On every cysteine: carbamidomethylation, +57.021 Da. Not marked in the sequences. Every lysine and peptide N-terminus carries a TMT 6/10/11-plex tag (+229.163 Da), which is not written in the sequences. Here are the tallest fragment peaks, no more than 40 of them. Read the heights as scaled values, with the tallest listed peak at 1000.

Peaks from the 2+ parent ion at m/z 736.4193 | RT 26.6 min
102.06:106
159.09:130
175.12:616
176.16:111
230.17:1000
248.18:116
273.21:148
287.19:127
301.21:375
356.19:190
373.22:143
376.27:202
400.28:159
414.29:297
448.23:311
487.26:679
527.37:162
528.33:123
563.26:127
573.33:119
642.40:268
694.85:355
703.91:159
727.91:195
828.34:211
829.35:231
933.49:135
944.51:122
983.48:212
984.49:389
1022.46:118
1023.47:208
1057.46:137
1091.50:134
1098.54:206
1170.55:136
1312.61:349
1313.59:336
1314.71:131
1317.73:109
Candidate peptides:
  GLQYNAGYK [likely]
Neutral mass: 1470.824 Da
Fragment ions:
m/z 230.17: cleaved tag
m/z 287.19: b1
m/z 376.27: y1
m/z 400.28: b2
m/z 528.33: b3
m/z 727.91: precursor-NH3++
m/z 933.49: b7
m/z 944.51: y6

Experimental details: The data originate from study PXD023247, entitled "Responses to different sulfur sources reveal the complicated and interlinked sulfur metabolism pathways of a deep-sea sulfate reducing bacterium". In terms of species, the sample is from Oceanidesulfovibrio marinus. Peptides were produced with trypsin as the protease. Spectra were recorded on Q Exactive Plus using HCD fragmentation.